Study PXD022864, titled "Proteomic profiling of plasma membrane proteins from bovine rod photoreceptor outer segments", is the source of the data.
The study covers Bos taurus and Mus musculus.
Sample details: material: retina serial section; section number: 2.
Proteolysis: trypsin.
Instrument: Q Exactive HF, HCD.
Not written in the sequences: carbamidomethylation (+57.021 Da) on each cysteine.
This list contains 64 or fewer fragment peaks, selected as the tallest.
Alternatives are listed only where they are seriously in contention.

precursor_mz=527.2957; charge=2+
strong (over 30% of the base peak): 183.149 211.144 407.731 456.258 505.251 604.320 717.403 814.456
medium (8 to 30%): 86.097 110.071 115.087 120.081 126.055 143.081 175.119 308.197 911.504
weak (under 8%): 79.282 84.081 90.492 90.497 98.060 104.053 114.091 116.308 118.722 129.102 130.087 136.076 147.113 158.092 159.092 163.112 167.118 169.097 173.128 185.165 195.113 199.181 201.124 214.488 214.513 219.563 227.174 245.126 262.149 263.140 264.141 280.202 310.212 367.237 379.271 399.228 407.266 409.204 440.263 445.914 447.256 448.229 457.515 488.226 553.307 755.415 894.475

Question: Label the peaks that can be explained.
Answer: 86.097 = imm L/I | 115.087 = a2 | 143.081 = b2 | 158.092 = y1-NH3 | 159.092 = imm W | 167.118 = internal-PP-CO | 169.097 = internal-AP | 175.119 = y1 | 183.149 = internal-PL-CO | 195.113 = internal-PP | 211.144 = internal-PL | 245.126 = y2-NH3 | 262.149 = y2 | 308.197 = internal-PPL | 310.212 = internal-PLV | 407.266 = internal-PPLV | 407.731 = y7^2 | 447.256 = y8-H2O^2 | 448.229 = y3 | 456.258 = y8^2 | 488.226 = y4-NH3 | 505.251 = y4 | 604.320 = y5 | 717.403 = y6 | 814.456 = y7 | 894.475 = y8-NH3 | 911.504 = y8

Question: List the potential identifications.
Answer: AAPPLVGWSR
Posterior probability: 99%

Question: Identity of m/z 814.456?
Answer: It is y7 at m/z 814.456: the last 7 residues (PLVGWSR), charge 1+.

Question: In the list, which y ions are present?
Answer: y1, y2, y3, y4, y5, y6, y7 and y8.

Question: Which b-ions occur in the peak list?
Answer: b2.